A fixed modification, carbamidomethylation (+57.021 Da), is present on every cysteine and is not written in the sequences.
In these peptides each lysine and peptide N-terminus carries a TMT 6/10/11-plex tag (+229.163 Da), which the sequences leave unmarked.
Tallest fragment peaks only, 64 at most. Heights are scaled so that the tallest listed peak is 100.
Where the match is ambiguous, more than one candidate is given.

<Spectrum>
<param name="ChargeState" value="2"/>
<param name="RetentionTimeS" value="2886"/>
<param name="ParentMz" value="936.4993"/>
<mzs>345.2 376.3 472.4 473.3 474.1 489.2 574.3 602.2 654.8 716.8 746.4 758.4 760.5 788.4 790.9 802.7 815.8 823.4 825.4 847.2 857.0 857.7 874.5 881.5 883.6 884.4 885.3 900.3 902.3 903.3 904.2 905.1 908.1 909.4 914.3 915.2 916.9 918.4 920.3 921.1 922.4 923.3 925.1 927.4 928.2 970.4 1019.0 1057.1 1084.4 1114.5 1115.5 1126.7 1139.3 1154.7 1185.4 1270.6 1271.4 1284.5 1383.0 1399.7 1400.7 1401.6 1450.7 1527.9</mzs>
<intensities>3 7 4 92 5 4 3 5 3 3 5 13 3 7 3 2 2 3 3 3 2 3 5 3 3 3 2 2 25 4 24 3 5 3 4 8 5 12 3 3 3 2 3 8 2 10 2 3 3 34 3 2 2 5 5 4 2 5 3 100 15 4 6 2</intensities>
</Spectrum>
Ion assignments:
| m/z | ion |
|---|---|
| 1399.7 | b11 |
| 473.3 | y2 |
| 1114.5 | b8 |
| 902.3 | b6 |
| 1400.7 | b11 13C |
| 758.4 | y5 |
| 970.4 | y7 |
| 788.4 | b5 |
| 376.3 | y1 |
| 1284.5 | b10 |
| 602.2 | b4 |
| 903.3 | b6 13C |
| 489.2 | b3 |
| 1270.6 | y9 |
| 345.2 | b1 |
| 1084.4 | y8 |
| 1115.5 | b8 13C |
| 760.5 | a5 |
| 574.3 | a4 |
| 1527.9 | y12 |
Leading candidate: DGSIWNPDGIDPK
Confidence: 0.99
Formula: C78[13C]8H132N18[15N]2O26 | Calculated monoisotopic mass: 1870.9831 Da | Precursor mass error: +0.5 ppm | Bond coverage: 9 of 12 | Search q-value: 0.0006 | Organism: Mus musculus | Neutral mass: 1870.984 Da | Peptide ends: one end was not made by the enzyme

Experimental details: The sample analysed here came from Mus musculus. Conditions of this sample: material: liver; strain: Collaborative Cross inbred strains (mixed); mixed: 10 Collaborative Cross mice of both sexes plus pooled reference channel. Proteins were subjected to digestion with trypsin. The instrument in this experiment was Orbitrap Fusion Lumos; ions were fragmented by CID. Low-resolution MS/MS; allow 0.5 m/z on fragment masses.